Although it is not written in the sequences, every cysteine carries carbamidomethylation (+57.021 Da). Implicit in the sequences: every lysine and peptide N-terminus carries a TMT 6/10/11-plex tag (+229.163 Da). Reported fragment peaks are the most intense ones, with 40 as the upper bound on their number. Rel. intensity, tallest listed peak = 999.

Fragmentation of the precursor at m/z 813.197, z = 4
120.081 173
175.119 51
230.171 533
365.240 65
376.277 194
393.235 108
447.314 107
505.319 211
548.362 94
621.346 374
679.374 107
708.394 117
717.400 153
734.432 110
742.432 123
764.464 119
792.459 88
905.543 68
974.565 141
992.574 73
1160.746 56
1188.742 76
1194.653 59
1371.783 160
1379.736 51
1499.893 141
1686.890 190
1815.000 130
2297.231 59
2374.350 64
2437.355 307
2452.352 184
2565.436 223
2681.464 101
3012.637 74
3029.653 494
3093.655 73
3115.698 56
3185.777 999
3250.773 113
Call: YLDIPKM[Oxidation]LDAEDIVNTARPDEK (probable, 90%)
Modified residues: oxidation on M7 | Protein match: Alpha-actinin-4 (ACTN4, O43707) | Protein positions: 234-255 | Residues whose order the peaks leave open: L2-D3, P5-K6, M7-D9, A10-D12, I13-R18, P19-D20
Identified fragments: 230.171 -> tag ion, 365.240 -> a1, 376.277 -> y1, 393.235 -> b1, 505.319 -> y2, 621.346 -> b3, 717.400 -> y4, 734.432 -> b4, 1160.746 -> a6, 1188.742 -> b6, 1371.783 -> y10, 1499.893 -> b9-CH4SO, 1686.890 -> y13, 1815.000 -> b12-CH4SO, 2452.352 -> y18-CH4SO, 2565.436 -> y19-CH4SO, 2681.464 -> b20-CH4SO

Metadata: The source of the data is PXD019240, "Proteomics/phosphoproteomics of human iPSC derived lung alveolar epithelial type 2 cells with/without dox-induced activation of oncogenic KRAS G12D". Origin (species): Homo sapiens. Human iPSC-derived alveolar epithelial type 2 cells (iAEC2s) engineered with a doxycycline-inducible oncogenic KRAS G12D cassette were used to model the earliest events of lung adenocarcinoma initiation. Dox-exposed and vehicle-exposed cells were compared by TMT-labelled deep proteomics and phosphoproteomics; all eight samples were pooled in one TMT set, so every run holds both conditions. Recorded for this sample: strain: iPSC line with NKX2-1 GFP and SFTPC tdTomato reporters; material: iPSC-derived alveolar epithelial type 2 cells; genotype: doxycycline-inducible KRAS G12D in AAVS1; extract: whole proteome; tmt mix: doxycycline vs vehicle. Digestion: trypsin. The experiment used Q Exactive HF-X as its mass spectrometer. Peaks come from MaxQuant's processed lists, in which most multiply charged fragments are given as 1+.